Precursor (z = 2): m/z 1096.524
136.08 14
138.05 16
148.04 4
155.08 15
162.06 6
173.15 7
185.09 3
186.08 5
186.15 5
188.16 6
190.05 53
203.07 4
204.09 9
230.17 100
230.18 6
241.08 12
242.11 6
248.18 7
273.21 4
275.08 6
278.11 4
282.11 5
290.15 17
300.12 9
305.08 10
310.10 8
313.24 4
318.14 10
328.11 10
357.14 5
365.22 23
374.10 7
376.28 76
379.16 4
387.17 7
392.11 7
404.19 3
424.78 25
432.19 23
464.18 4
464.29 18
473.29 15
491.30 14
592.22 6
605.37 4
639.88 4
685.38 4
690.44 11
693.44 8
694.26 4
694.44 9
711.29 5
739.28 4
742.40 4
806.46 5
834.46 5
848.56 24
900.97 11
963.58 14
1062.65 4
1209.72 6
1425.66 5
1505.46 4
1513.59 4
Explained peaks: immonium Y (136.08) | a1 (162.06) | b1 (190.05) | tag ion (230.17) | b2-CH4SO (241.08) | int(SPG) (242.11) | int(DSP-H2O) (282.11) | int(DSP) (300.12) | b2 (305.08) | int(PGY) (318.14) | b3-CH4SO (328.11) | int(DSPG) (357.14) | b3-H2O (374.10) | y1 (376.28) | b3 (392.11) | int(PGYN) (432.19) | y2-H2O (473.29) | y2 (491.30) | int(PGYNC[Carbamidomethyl]) (592.22) | y7++ (685.38) | int(PGYNC[Carbamidomethyl]F) (739.28) | y8++ (742.40) | y3 (848.56) | y11++ (900.97) | y4 (963.58) | y5 (1062.65) | y6 (1209.72)
Hits:
* [Acetyl]-M[Oxidation]DSPGYNC[Carbamidomethyl]FVDK[TMT6plex]DK[TMT6plex] (very high, 99%)
Theoretical neutral mass: 2191.0331 Da
Intensity explained: 62%
Bond coverage: 11 of 13
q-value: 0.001
Protein: TBC1 domain family member 24 (Tbc1d24, A0A0G2K5B0)
Order not shown by the fragments: P4-Y6

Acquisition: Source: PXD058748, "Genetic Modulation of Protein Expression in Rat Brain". The sample comes from Rattus norvegicus. Sample conditions: material: whole brain. The enzyme used for digestion was trypsin. Run on Orbitrap Fusion, fragmented with HCD.